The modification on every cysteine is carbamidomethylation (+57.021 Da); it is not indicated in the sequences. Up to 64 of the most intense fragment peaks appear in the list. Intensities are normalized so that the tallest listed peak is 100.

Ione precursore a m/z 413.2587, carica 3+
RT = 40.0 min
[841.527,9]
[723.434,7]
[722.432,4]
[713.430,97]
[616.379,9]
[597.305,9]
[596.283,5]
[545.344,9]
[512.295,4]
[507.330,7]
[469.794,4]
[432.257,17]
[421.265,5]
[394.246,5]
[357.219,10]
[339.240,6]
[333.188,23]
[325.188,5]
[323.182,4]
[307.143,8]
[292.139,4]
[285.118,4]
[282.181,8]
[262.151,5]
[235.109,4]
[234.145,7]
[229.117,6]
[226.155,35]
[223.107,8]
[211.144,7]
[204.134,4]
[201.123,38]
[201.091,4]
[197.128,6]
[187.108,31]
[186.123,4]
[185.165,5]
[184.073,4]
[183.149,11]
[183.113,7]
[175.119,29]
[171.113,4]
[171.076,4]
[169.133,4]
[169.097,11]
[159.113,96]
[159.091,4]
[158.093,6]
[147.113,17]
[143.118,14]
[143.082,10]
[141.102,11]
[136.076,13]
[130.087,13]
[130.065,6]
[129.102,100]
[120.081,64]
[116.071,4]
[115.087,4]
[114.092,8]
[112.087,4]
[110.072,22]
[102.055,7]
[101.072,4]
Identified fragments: [(112.087, "imm. R-NH3"), (143.118, "internal-VA-CO"), (158.093, "y1-NH3"), (159.113, "a2"), (169.097, "b2-H2O"), (171.113, "internal-VA"), (175.119, "y1"), (183.149, "internal-LP-CO"), (187.108, "b2"), (211.144, "internal-LP"), (226.155, "internal-PK"), (262.151, "y2"), (282.181, "b3-H2O"), (333.188, "y3"), (339.240, "internal-LPK"), (357.219, "y7++"), (394.246, "internal-PKPA"), (421.265, "y8++"), (432.257, "y4"), (469.794, "y9++"), (507.330, "b5-H2O"), (545.344, "y5"), (616.379, "y6"), (713.430, "y7"), (841.527, "y8")]
Plausible peptides:
#1 SVLPKPALVASR, 99%
PTMs: none
Theoretical neutral mass: 1236.7554 Da
Precursor error: -0.9 ppm
Intensity explained: 51%
Backbone bonds with an ion: 10 of 11
Observed mass: 1236.754 Da

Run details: Organism(s): Homo sapiens. Fragmentation type: HCD.